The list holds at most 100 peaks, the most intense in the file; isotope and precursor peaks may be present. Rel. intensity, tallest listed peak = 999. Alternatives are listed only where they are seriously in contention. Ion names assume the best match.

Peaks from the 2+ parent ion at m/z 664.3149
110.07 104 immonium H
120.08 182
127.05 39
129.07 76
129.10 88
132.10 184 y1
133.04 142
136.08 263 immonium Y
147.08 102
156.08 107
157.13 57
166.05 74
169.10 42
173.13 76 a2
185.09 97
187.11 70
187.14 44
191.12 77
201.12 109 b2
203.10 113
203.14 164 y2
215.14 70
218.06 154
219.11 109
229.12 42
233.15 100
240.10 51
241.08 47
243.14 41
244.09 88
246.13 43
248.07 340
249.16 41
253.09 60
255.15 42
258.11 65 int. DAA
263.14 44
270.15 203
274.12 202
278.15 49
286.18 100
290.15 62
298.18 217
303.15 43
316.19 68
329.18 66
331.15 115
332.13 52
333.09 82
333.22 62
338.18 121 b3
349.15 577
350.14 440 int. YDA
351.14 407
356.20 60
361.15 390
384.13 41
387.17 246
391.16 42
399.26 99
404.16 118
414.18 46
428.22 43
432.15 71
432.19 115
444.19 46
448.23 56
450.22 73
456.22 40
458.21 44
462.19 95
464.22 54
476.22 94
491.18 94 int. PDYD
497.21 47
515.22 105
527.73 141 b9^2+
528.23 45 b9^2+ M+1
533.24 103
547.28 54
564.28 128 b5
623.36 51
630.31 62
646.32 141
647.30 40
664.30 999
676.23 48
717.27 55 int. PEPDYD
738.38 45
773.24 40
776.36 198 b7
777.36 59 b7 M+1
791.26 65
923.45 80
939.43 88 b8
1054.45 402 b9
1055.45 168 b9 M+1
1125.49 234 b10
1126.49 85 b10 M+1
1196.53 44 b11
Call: TVHPEPDYDAAL - 0.99
Theoretical neutral mass: 1326.6092 Da | Mass error: +4.6 ppm | Share of listed intensity explained: 28% | Cleavages seen: 8 of 11 | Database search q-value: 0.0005 | Peptide ends: one end was not made by the enzyme | Order not fixed by the main ion series: T1-V2, P4-E5, P6-D7

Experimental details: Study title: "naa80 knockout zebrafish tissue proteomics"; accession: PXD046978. This sample is of Danio rerio origin. Sample details: material: gut; genotype: wild type. Digested with trypsin. The peptide ions were fragmented by HCD; the mass spectrometer was Orbitrap Exploris 480.